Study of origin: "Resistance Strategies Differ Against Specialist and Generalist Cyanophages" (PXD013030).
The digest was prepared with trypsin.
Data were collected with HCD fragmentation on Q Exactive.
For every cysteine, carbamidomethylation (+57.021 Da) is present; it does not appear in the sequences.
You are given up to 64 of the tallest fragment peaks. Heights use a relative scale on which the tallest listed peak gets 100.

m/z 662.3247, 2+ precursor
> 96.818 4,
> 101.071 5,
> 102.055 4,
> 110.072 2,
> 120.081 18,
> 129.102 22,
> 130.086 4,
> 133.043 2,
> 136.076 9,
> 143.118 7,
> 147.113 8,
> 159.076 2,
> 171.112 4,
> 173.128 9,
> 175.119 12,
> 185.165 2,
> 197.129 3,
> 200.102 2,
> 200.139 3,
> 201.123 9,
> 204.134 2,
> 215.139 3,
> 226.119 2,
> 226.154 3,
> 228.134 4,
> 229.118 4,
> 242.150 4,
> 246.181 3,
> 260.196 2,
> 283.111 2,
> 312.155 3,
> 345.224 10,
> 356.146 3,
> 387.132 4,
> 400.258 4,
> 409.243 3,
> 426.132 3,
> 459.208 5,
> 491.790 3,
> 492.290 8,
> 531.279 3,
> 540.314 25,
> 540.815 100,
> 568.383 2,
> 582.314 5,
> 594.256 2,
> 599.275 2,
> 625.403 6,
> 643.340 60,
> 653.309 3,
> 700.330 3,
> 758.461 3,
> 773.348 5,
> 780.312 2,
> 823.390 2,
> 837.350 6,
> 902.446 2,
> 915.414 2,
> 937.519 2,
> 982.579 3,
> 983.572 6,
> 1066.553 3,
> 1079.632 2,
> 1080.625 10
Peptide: CPECGLVVYVK, probability 0.90
Monoisotopic mass: 1322.6363 Da
Intensity explained: 15%
Bond coverage: 6 of 10
Observed mass: 1322.635 Da
Order taken from the database: C4-V8
Explained peaks:
147.113: y1
246.181: y2
409.243: y3
937.519: y8
1066.553: y9
582.314: y10^2
387.132: b3
915.414: b8
129.102: y1-H2O
130.086: y1-NH3
133.043: a1
102.055: imm(E)
136.076: imm(Y)